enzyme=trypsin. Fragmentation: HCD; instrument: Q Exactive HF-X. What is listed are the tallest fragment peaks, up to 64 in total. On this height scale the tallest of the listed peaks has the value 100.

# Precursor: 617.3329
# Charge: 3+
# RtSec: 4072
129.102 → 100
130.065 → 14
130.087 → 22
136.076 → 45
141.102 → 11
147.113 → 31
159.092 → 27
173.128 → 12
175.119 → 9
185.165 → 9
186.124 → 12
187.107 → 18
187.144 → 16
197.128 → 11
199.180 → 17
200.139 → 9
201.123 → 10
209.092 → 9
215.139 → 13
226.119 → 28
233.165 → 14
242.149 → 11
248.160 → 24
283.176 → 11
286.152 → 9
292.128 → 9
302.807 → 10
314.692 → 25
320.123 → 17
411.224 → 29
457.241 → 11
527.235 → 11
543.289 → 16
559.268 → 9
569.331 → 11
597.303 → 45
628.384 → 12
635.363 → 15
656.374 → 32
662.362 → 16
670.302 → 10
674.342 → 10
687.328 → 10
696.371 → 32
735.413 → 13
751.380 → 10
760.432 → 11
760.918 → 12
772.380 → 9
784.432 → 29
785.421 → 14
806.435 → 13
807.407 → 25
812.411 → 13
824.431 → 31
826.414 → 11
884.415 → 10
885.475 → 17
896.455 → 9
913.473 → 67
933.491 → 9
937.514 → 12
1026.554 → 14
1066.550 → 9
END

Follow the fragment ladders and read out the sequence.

With a charge of 3+, the precursor at m/z 617.3329 amounts to 1848.977 Da as a neutral molecule.

y-ion series, C-terminus onward, starting at 19.018 (water plus a proton):
y1 147.113: +128.095 = K
y2 248.160: +101.047 = T
y3 411.224: +163.064 = Y
y4 597.303: +186.079 = W
y5 696.371: +99.068 = V
y6 824.431: +128.060 = Q
y7 937.514: +113.083 = L/I
y8 1066.550: +129.036 = E
Taking the last y ion from MH+ leaves 783.43 = a gap, left open

Beginning at a proton (1.007), read the b ions from the N-terminus:
b 543.289: +542.282 = a gap, left open
b 656.374: +113.085 = L/I
b 784.432: +128.058 = Q
b 913.473: +129.041 = E
b 1026.554: +113.081 = L/I

Together the steps give {542.282}LQELQVWYTK, with each open stretch written as its mass. Any L could be I.

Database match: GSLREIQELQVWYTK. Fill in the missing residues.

542.282 = GSLRE (calculated 542.281)
Peptide mass: 1848.973 Da (calculated).

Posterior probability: 99%
Interpreted peaks: 129.102 = y1-18; 913.473 = b8; 136.076 = imm Y; 597.303 = y4; 696.371 = y5; 656.374 = b6; 147.113 = y1; 824.431 = y6; 411.224 = y3; 784.432 = b7; 159.092 = imm W; 807.407 = y6-17; 248.160 = y2; 130.087 = y1-17; 885.475 = a8; 543.289 = b5; 1026.554 = b9; 173.128 = SL-28 internal; 937.514 = y7; 457.241 = b8^2; 242.149 = IQ internal; 201.123 = SL internal; 896.455 = b8-17; 1066.550 = y8; 286.152 = RE internal